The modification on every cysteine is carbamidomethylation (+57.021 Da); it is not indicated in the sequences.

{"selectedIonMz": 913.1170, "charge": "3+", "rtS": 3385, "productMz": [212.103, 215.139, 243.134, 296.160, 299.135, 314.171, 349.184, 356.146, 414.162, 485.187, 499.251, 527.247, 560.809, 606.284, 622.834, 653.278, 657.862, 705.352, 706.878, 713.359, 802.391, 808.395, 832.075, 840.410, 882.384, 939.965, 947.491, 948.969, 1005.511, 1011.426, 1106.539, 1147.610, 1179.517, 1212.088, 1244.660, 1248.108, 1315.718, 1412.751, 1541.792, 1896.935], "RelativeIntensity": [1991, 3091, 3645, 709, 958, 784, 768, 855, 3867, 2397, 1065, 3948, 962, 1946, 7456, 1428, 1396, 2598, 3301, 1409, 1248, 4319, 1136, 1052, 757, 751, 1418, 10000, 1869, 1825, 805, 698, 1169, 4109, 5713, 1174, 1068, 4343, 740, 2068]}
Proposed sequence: ELAPNSDIPEEEPAPSLKVQESSRD
Probability: 0.60
Close rivals: other, 0.40
Neutral mass: 2736.329 Da
Peak labels: 1248.108 is y23++ | 243.134 is b2 | 314.171 is b3 | 840.410 is b8 | 296.160 is b3-H2O | 215.139 is a2

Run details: The sample was sourced from Homo sapiens. Conditions of this sample: strain: A549; material: cells; treatment: TNF-alpha; extract: diGly ubiquitin remnant enrichment, SCX fractionation; method: SILAC labelling; fraction: 1. Acquired with HCD fragmentation.